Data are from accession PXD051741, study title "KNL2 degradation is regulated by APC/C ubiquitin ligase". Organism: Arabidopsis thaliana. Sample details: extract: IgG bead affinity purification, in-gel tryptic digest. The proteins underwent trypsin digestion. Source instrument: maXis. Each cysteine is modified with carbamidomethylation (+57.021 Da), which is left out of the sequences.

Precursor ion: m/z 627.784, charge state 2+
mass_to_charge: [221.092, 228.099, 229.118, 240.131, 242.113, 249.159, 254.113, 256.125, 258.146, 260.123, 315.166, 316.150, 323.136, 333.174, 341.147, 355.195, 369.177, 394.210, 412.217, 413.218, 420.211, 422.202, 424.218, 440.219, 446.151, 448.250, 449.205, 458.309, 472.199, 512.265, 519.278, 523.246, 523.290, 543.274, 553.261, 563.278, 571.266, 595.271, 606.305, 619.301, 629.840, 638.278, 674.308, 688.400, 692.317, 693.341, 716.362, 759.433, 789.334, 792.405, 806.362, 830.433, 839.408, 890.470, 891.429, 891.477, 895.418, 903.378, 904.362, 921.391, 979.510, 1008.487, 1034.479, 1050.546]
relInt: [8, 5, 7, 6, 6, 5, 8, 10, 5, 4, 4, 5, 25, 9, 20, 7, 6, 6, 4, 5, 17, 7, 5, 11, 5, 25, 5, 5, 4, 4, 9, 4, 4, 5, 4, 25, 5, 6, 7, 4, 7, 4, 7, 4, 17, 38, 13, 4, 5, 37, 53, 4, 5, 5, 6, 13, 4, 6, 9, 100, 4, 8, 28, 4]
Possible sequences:
1. GYIDNEDSSVR [confident]
Modified residues: none; Calculated monoisotopic mass: 1253.5524 Da; Peptide ends: one end was not made by the enzyme; Order taken from the database: G1-Y2, S8-R11
Peak identities: b2 221.09, internal ID 229.12, internal NEDS 446.15, y4 448.25, b4 449.21, y5 563.28, y6-H2O 674.31, y6 692.32, y7-NH3 789.33, y7 806.36, y8-H2O 903.38, y8-NH3 904.36, y8 921.39, y9 1034.48